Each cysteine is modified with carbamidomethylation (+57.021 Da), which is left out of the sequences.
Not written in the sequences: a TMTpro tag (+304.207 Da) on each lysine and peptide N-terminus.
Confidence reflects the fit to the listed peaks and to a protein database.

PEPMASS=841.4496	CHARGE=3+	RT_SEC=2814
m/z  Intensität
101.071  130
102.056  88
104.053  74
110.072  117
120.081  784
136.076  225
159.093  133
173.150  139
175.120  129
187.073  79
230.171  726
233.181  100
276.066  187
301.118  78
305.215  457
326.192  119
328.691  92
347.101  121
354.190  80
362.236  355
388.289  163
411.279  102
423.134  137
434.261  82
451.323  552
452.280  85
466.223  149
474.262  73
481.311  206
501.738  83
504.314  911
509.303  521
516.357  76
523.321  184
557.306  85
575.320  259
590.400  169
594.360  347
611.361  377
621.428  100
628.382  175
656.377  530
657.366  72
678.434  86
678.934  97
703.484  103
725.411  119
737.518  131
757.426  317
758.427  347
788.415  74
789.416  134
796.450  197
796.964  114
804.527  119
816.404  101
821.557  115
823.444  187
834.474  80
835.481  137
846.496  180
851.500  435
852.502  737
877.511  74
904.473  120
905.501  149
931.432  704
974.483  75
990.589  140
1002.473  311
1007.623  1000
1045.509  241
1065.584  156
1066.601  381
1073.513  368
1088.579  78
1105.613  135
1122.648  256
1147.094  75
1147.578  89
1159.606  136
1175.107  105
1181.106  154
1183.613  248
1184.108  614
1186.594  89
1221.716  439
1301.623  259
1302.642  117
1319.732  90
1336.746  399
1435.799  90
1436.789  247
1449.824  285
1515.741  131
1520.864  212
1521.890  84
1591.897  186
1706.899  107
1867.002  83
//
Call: GFFCDAALDVDGETLRK
How sure: 99%
Modified residues: only the fixed ones | Monoisotopic mass: 2521.3132 Da | Backbone bonds with an ion: 13 of 16 | Measured neutral mass: 2521.327 Da | Residues whose order the peaks leave open: G12-E13, T14-R16
Annotated peaks:
m/z 102.056: imm E
m/z 120.081: imm F
m/z 187.073: DA internal
m/z 276.066: CD internal
m/z 305.215: tag ion
m/z 347.101: CDA internal
m/z 362.236: b1
m/z 411.279: y4++
m/z 423.134: FCD internal
m/z 451.323: y1
m/z 481.311: a2
m/z 504.314: y6++
m/z 509.303: b2
m/z 590.400: y2-NH3
m/z 611.361: y8++
m/z 628.382: a3
m/z 656.377: b3
m/z 703.484: y3-NH3
m/z 725.411: y10++
m/z 788.415: a4
m/z 796.450: y12++
m/z 804.527: y4-NH3
m/z 816.404: b4
m/z 821.557: y4
m/z 931.432: b5
m/z 990.589: y6-NH3
m/z 1002.473: b6
m/z 1007.623: y6
m/z 1045.509: a7
m/z 1073.513: b7
m/z 1105.613: y7-NH3
m/z 1122.648: y7
m/z 1186.594: b8
m/z 1221.716: y8
m/z 1301.623: b9
m/z 1319.732: y9-NH3
m/z 1336.746: y9
m/z 1449.824: y10
m/z 1515.741: b11
m/z 1520.864: y11
m/z 1591.897: y12

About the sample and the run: Sampled organism(s): Mus musculus. Chronic restraint stress was used to model depression in mice, and proteins of the medial prefrontal cortex were compared between stressed and control mice by TMT-labelled quantitative proteomics. Differential proteins were analysed for functional enrichment, pointing to synaptic function, autophagy and Wnt2b/beta-catenin signalling. Medial prefrontal cortex lysed in SDS buffer with protease inhibitors, reduced with DTT, alkylated with iodoacetamide, acetone precipitated, digested, TMT labelled; LC-MS/MS on Orbitrap Fusion Lumos. Recorded for this sample: material: medial prefrontal cortex. Digest: trypsin. Note that the instrument was Orbitrap Fusion Lumos.